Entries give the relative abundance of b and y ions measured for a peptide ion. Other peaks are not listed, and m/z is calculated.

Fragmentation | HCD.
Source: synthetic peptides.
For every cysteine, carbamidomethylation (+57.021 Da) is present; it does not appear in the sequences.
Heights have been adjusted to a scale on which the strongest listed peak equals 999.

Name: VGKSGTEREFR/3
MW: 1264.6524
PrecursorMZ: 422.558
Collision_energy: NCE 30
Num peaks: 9
157.097 30 b(2)
175.119 20 y(1)
304.169 30 y(4)++
322.187 100 y(2)
372.224 10 b(4)
447.725 80 y(7)++
491.241 519 y(8)++
555.289 170 y(9)++
583.799 999 y(10)++

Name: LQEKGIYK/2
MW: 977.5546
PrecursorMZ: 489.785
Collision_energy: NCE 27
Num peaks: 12
147.113 476 y(1)
242.150 461 b(2)
310.176 184 y(2)
371.193 92 b(3)
416.732 61 b(7)++
433.243 353 y(7)++
556.309 46 b(5)
608.377 169 y(5)
669.393 154 b(6)
737.419 999 y(6)
832.456 184 b(7)
865.478 200 y(7)

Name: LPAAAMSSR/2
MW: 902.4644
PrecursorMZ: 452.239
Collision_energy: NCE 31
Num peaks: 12
175.119 50 y(1)
211.144 120 b(2)
262.151 10 y(2)
282.181 50 b(3)
349.183 70 y(3)
353.218 20 b(4)
395.697 999 y(8)++
480.223 160 y(4)
551.261 290 y(5)
622.298 609 y(6)
693.335 819 y(7)
790.388 270 y(8)

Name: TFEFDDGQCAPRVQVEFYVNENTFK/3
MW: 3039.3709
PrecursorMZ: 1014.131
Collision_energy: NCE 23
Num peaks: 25
249.123 755 b(2)
378.166 531 b(3)
525.234 74 b(4)
640.261 85 b(5)
752.357 138 y(6)
826.362 117 b(14)++
851.426 106 y(7)
875.896 96 b(15)++
886.952 64 y(14)++
935.478 999 y(15)++
940.368 74 b(8)
970.997 436 y(16)++
1051.012 542 y(17)++
1115.042 106 y(18)++
1143.552 383 y(19)++
1145.018 106 b(19)++
1161.557 149 y(9)
1201.066 553 y(20)++
1202.039 308 b(20)++
1258.579 797 y(21)++
1290.600 170 y(10)
1323.582 96 b(22)++
1332.113 776 y(22)++
1389.668 85 y(11)
1396.635 680 y(23)++

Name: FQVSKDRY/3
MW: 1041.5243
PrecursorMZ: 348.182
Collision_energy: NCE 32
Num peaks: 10
182.081 30 y(1)
276.134 90 b(2)
291.156 70 y(4)++
334.672 200 y(5)++
338.182 330 y(2)
384.206 40 y(6)++
453.209 559 y(3)
581.304 270 y(4)
668.336 999 y(5)
767.405 70 y(6)

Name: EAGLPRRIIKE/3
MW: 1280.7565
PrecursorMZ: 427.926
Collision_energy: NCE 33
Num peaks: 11
148.060 80 y(1)
258.108 30 b(3)
276.155 50 y(2)
390.727 10 b(7)++
447.269 10 b(8)++
456.293 60 y(7)++
512.835 120 y(8)++
541.346 629 y(9)++
567.859 120 b(10)++
576.864 999 y(10)++
658.425 20 y(5)

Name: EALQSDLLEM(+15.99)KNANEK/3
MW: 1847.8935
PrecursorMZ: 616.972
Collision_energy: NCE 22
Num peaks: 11
201.087 80 b(2)
314.171 30 b(3)
425.708 20 y(7)++
490.229 70 y(8)++
546.771 60 y(9)++
603.313 60 y(10)++
660.827 180 y(11)++
704.343 999 y(12)++
768.372 509 y(13)++
824.914 210 y(14)++
860.433 30 y(15)++

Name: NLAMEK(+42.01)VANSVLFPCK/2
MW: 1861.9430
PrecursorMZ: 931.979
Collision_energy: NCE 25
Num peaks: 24
147.113 40 y(1)
228.134 150 b(2)
299.171 240 b(3)
307.143 30 y(2)
404.196 999 y(3)
430.212 30 b(4)
551.265 350 y(4)
664.349 150 y(5)
729.360 120 b(6)
782.897 30 y(13)++
828.428 120 b(7)
850.449 50 y(7)
899.466 50 b(8)
964.492 170 y(8)
1013.508 30 b(9)
1035.529 360 y(9)
1100.541 40 b(10)
1134.598 240 y(10)
1304.703 180 y(11)
1312.693 130 b(12)
1433.746 150 y(12)
1459.761 150 b(13)
1564.786 140 y(13)
1635.823 80 y(14)

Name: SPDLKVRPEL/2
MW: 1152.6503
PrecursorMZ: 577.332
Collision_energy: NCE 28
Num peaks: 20
132.102 20 y(1)
185.092 200 b(2)
300.119 789 b(3)
358.197 200 y(3)
371.235 110 y(6)++
413.203 320 b(4)
427.777 420 y(7)++
485.290 719 y(8)++
511.785 220 b(9)++
514.298 400 y(4)
533.816 839 y(9)++
541.298 140 b(5)
613.367 959 y(5)
640.366 140 b(6)
741.462 999 y(6)
796.468 230 b(7)
854.546 649 y(7)
969.573 569 y(8)
1022.563 20 b(9)
1066.625 20 y(9)

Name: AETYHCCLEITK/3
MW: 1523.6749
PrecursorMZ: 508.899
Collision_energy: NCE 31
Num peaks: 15
147.113 260 y(1)
201.087 400 b(2)
248.160 390 y(2)
302.135 40 b(3)
361.245 150 y(3)
462.220 30 y(7)++
490.287 140 y(4)
530.749 979 y(8)++
603.371 80 y(5)
612.281 280 y(9)++
662.805 999 y(10)++
727.326 330 y(11)++
763.402 150 y(6)
923.432 410 y(7)
1060.491 200 y(8)